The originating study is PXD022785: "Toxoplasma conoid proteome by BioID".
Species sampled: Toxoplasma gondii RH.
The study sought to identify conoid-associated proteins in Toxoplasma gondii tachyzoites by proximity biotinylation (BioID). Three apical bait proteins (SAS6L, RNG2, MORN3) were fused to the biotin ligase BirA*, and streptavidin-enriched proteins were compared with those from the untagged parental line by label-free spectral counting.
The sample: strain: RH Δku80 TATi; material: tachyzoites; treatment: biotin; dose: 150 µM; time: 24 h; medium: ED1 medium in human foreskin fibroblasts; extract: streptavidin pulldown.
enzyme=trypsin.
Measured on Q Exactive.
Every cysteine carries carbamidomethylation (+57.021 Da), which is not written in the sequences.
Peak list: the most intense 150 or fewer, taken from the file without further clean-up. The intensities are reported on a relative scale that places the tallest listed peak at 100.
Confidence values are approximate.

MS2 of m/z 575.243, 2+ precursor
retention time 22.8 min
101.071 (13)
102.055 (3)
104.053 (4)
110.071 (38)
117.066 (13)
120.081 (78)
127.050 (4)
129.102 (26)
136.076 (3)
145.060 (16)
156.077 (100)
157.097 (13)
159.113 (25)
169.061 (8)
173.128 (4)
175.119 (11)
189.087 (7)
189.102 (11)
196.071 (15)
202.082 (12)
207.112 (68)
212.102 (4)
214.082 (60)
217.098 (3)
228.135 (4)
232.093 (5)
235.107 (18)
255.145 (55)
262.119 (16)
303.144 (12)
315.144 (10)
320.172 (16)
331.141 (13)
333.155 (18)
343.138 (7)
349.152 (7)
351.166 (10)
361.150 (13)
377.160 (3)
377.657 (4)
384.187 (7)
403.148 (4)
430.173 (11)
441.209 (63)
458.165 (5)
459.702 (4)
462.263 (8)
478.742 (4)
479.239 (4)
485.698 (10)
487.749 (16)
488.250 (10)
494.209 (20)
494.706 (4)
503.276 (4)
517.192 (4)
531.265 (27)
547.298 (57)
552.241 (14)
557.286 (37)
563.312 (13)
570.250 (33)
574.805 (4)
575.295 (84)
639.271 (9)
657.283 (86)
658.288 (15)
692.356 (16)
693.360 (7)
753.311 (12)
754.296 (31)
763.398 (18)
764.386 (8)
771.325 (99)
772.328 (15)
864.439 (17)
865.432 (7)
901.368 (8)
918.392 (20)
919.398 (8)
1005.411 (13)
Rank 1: GSSFNSEGEVH
Confidence: 99%
Runners-up: nothing close
Mods: none; Calculated mass: 1148.4734 Da; Precursor neutral mass: 1148.471 Da; Stretches of unproven order: G1-S2
Fragment assignments: 102.055: immonium E, 110.071: immonium H, 117.066: a2, 120.081: immonium F, 127.050: b2-H2O, 145.060: b2, 156.077: y1, 202.082: int(NS), 207.112: int(SF-CO), 214.082: b3-H2O, 217.098: int(SF-H2O), 232.093: b3, 235.107: int(SF), 255.145: y2, 262.119: int(FN), 331.141: int(SFN-H2O), 349.152: int(SFN), 361.150: b4-H2O, 377.160: y7-H2O++, 377.657: y7-NH3++, 384.187: y3, 403.148: int(SEGE), 441.209: y4, 459.702: y8++, 494.209: y9-H2O++, 494.706: y9-H2O++ isotope, 552.241: y5-H2O, 570.250: y5, 639.271: y6-H2O, 657.283: y6, 658.288: y6 isotope, 753.311: y7-H2O, 754.296: y7-NH3, 771.325: y7, 772.328: y7 isotope, 901.368: y8-NH3, 918.392: y8, 919.398: y8 isotope